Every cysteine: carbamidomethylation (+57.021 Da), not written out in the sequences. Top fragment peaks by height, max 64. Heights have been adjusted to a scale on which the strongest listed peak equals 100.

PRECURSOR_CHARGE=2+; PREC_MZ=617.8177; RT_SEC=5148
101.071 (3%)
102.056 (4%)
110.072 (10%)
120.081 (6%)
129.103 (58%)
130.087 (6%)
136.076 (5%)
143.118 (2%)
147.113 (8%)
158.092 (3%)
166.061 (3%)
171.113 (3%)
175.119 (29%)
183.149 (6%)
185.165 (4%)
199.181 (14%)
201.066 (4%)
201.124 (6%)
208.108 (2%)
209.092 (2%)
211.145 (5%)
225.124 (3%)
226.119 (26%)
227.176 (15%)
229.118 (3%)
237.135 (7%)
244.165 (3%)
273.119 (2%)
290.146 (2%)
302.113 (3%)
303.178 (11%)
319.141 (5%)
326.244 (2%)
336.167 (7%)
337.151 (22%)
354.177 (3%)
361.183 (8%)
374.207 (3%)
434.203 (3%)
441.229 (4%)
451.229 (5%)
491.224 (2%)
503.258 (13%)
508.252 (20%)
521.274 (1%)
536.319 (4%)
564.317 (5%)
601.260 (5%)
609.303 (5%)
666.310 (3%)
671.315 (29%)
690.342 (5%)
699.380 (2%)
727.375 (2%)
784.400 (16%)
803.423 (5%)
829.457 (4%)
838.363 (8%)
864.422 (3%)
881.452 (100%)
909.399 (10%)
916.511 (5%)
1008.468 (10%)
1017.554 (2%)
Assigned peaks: y1 +R = 175.12, y2 +D = 290.15, y3 +A = 361.18, y4 +F = 508.25, y5 +Y = 671.32, y6 +L = 784.40, y7 +P = 881.45, y7²⁺ = 441.23, b3 +(pyro)-QNK = 354.18, b4 +P = 451.23, b5 +L = 564.32, b6 +Y = 727.38, y1-NH3 = 158.09, y2-NH3 = 273.12, y4-NH3 = 491.22, y7-NH3 = 864.42, b3-NH3 = 337.15, b4-NH3 = 434.20, a5 = 536.32, a6 = 699.38, parent-NH3²⁺ = 609.30, internal PL-CO = 183.15, internal PL = 211.15, internal PLY = 374.21, internal PLYF = 521.27, immonium Q = 101.07, immonium F = 120.08, immonium Y = 136.08
Rank 1: (pyro)-QNKPLYFADR [firm, 99%]
Modified residues: cyclisation to pyroglutamate on the N-terminus | Monoisotopic mass: 1233.6142 Da | Matched intensity: 52% | Order not fixed by the main ion series: Q1-K3

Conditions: Taxon: Homo sapiens. The sample: material: stimulated saliva; extract: LysC and trypsin digest; method: nano-LC C18 reversed phase, Q Exactive HF, top12 DDA HCD. For these spectra the fragmentation method was HCD.